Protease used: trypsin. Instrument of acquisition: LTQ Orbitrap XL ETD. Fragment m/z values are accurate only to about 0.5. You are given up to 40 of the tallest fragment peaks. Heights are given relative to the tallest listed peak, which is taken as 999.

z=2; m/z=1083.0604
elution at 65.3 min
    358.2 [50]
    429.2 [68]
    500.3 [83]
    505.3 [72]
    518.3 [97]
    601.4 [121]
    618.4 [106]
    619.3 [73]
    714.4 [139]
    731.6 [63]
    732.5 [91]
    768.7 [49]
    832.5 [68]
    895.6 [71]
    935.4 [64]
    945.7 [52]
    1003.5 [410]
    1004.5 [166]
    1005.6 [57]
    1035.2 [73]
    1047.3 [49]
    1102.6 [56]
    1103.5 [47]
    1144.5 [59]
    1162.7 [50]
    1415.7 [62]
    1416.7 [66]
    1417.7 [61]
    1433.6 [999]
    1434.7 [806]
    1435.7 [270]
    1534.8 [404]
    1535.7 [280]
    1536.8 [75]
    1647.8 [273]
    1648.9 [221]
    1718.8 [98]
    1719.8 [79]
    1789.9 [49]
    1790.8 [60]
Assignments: y5-H2O 429.2, y6-H2O 500.3, y6 518.3, b11 2+ 618.4, y8-H2O 714.4, y8 732.5, b18 2+ 945.7, b13-H2O 1415.7, b13-NH3 1416.7, b13-NH3 isotope 1417.7, b13 1433.6, b13 isotope 1434.7, b14 1534.8, b14 isotope 1535.7, b15 1647.8, b15 isotope 1648.9, b16 1718.8, b16 isotope 1719.8
Best match: [+27.9949]-AM[+15.9949]RSIGHNLNPVVTIAGNGLS
Assignment confidence: 25%
Not ruled out: AM[+15.9949]RS[+27.9949]IGHNLNPVVTIAGNGLS 10%; YPGLSLEESALKFMALHMK 10%